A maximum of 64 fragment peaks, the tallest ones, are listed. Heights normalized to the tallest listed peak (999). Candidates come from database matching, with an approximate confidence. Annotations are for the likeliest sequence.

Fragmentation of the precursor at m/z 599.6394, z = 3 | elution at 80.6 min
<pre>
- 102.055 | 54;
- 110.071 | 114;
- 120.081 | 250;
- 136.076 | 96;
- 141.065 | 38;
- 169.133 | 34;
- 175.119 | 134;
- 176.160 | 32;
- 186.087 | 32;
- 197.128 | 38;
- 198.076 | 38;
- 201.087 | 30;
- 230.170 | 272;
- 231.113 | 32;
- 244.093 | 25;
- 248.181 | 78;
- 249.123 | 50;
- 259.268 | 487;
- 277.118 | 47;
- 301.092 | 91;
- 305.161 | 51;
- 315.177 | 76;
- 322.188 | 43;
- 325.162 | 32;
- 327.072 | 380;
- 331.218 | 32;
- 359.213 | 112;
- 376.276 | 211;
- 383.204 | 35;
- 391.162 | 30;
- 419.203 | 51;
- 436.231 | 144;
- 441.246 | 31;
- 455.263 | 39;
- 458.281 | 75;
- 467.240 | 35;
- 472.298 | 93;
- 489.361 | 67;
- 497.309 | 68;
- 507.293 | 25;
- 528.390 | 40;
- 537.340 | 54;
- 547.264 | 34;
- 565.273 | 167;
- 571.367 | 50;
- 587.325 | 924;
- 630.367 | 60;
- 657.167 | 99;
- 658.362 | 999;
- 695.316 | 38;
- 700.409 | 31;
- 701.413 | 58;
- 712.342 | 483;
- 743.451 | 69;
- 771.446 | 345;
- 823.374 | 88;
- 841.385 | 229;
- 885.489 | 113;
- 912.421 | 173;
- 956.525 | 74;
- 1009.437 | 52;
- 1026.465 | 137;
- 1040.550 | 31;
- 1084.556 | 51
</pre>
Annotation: [(102.06, "imm E"), (120.08, "imm F"), (175.12, "y1"), (186.09, "internal NA"), (201.09, "internal AE"), (230.17, "intact tag"), (244.09, "internal EN"), (249.12, "internal EF-CO"), (277.12, "internal EF"), (305.16, "y2-NH3"), (322.19, "y2"), (331.22, "a1"), (359.21, "b1"), (391.16, "internal FEN"), (419.20, "y3-NH3"), (436.23, "y3"), (472.30, "b2"), (547.26, "y4-H2O"), (565.27, "y4"), (587.33, "b3"), (630.37, "a4"), (658.36, "b4"), (695.32, "y5-NH3"), (712.34, "y5"), (743.45, "a5"), (771.45, "b5"), (823.37, "y6-H2O"), (841.39, "y6"), (885.49, "b6"), (912.42, "y7"), (956.53, "b7"), (1009.44, "y8-NH3"), (1026.47, "y8")]
Top candidate: [TMT6plex]-EIDALNAEFENFR
How sure: firm
Other possibilities: n/a
Mods: a TMT 6/10/11-plex tag on the N-terminus; Theoretical neutral mass: 1795.8944 Da; Mass error: +1.1 ppm; Matched intensity: 68%; Bonds covered: 12 of 12; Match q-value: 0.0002; Organism: Bacillus subtilis; Precursor neutral mass: 1795.896 Da; Residues whose order the peaks leave open: none

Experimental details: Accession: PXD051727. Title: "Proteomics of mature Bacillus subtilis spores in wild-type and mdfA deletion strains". Organism(s): Bacillus subtilis PY79. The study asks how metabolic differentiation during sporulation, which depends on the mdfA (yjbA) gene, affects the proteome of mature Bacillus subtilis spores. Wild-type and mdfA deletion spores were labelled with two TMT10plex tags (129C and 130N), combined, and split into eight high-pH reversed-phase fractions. Recorded for this sample: strain: PY79; material: mature spores; extract: high pH reversed-phase peptide fraction; fraction: 2. Proteins were digested with trypsin. The mass spectrometer used for acquisition was Orbitrap Fusion.